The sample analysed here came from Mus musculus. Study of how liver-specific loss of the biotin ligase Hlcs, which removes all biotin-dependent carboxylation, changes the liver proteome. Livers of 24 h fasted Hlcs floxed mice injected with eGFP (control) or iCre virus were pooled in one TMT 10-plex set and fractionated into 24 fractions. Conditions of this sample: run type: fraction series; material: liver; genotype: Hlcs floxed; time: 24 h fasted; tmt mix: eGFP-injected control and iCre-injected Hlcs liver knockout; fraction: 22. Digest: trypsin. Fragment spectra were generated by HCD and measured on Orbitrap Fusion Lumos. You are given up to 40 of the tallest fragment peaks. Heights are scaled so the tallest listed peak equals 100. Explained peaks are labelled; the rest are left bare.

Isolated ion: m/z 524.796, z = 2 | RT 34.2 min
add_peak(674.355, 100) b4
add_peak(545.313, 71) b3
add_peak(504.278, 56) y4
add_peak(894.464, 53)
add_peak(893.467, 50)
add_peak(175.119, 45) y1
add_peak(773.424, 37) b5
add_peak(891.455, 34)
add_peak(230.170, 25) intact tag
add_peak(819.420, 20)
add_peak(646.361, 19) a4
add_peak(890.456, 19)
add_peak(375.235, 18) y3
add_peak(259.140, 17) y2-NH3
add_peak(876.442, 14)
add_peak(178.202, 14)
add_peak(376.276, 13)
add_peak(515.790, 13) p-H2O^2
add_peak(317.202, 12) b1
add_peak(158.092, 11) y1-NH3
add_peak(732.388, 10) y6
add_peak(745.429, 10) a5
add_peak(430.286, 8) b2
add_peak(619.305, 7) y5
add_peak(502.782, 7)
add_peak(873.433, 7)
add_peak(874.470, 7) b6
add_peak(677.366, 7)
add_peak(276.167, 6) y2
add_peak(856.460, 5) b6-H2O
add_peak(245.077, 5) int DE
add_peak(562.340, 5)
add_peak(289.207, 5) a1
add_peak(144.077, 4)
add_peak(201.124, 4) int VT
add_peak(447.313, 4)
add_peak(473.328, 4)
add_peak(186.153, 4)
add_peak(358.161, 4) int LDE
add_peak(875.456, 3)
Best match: (tmt)-SLDEVTR, confident
Matched intensity: 65%; Bond coverage: 6 of 6; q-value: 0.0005; From protein: Phospholipid scramblase 2 (Plscr2, Q9DCW2); Protein's organism: Mus musculus; Measured neutral mass: 1047.577 Da